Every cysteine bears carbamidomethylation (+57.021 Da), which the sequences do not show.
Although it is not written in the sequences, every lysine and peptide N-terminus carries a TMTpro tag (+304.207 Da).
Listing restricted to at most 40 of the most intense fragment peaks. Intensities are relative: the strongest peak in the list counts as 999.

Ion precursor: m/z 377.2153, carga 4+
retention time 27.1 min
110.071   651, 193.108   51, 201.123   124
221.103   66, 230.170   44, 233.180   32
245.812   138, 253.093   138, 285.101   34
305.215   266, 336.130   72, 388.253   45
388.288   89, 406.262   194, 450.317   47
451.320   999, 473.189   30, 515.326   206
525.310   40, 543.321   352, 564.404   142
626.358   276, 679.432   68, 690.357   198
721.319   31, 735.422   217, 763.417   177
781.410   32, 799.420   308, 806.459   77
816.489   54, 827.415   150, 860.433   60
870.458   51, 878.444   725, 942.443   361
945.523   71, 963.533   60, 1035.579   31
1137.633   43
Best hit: THM[+15.9949]HDLK 99%
Modifications: oxidation on M3
Formula: C53[13C]14H110N14[15N]4O18S
Monoisotopic mass: 1504.8317 Da
Bonds covered: 6 of 6
Measured neutral mass: 1504.832 Da
Stretches of unproven order: none
Ion assignments: 451.320 (y1); 564.404 (y2); 679.432 (y3); 816.489 (y4); 963.533 (y5); 406.262 (b1); 543.321 (b2); 690.357 (b3); 827.415 (b4); 942.443 (b5); 945.523 (y5-H2O); 525.310 (b2-H2O); 626.358 (b3-CH4SO); 763.417 (b4-CH4SO); 878.444 (b5-CH4SO); 515.326 (a2); 799.420 (a4); 253.093 (int(HD)); 285.101 (int(HM[+15.9949])); 110.071 (imm(H)); 305.215 (intact tag)

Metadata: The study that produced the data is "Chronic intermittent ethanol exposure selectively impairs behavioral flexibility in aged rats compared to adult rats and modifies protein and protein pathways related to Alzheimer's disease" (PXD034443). Derived from Rattus norvegicus. Experimental condition: material: hippocampus; time: aged (70 weeks old at start); tmt mix: ethanol gavage and water gavage rats; fraction: 4. Digestion of the proteins employed trypsin. Acquisition was done on Q Exactive HF.